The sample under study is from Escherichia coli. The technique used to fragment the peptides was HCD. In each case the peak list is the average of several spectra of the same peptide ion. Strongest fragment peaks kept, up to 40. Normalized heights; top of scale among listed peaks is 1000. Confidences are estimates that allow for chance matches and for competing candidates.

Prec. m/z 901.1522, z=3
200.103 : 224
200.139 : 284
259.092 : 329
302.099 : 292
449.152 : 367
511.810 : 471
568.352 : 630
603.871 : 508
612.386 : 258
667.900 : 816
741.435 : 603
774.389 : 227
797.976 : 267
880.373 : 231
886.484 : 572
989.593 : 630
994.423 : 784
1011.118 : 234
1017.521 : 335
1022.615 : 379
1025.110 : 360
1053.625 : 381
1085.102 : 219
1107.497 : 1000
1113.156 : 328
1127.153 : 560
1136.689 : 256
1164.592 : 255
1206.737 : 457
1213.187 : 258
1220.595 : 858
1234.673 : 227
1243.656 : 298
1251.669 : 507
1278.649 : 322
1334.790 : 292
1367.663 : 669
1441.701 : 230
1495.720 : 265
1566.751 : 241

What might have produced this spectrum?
{"AKGATGRPVALLAQFLLNRAGFN[+0.9840]GEE": 0.99}

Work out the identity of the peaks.
AQ internal: 200.103
b2: 200.139
y2-H2O: 259.092
N[+0.9840]GE internal: 302.099
y4: 449.152
b11(2+): 511.810
b12(2+): 568.352
b13(2+): 603.871
b14(2+): 667.900
b15(2+): 741.435
b16(2+): 797.976
y8: 880.373
b19(2+): 989.593
y9: 994.423
b11: 1022.615
b20(2+): 1025.110
b21(2+): 1053.625
b22(2+): 1127.153
b13: 1206.737
b24(2+): 1213.187
y11: 1220.595
y24(2+): 1251.669
b14: 1334.790
y12: 1367.663
y13: 1495.720
y14: 1566.751

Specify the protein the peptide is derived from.
Cytosol aminopeptidase (pepA, P68767), residues 478 to 503.

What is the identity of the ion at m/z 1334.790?
The peak at m/z 1334.790 is the ion b14, which here means the first 14 residues (AKGATGRPVALLAQ), charge 1+.

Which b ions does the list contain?
b2, b11, b12, b13, b14, b15, b16, b19, b20, b21, b22 and b24.

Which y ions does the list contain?
y4, y8, y9, y11, y12, y13, y14 and y24.